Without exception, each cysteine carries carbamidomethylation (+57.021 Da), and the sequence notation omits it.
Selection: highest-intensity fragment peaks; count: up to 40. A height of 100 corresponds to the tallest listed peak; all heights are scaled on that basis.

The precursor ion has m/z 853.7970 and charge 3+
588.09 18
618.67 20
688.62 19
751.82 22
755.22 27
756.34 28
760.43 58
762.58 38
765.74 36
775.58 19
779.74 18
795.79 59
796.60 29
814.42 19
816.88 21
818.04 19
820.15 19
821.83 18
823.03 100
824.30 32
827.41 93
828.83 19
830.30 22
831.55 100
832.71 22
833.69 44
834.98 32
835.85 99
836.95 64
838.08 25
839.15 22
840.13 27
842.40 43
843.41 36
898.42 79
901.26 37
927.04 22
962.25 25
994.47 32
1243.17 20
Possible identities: {"IVSLFAEQNELQFAAPGGLIGVGTK": "60%"}
Measured neutral mass: 2558.369 Da
Identified fragments: b(7) or b(13)++ = 760.43, y(16)++ = 779.74, b(14)++ = 795.79, b(15)++ = 831.55, y(10) = 898.42

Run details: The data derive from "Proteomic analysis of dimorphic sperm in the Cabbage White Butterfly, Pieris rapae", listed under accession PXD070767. In terms of species, the sample is from Pieris rapae rapae. Sample conditions: health: wild-caught adult male. The protein sample was treated with trypsin for digestion. The measurements used Orbitrap Fusion Lumos as the mass spectrometer and CID for fragmentation. Fragment tolerance: 0.5 m/z.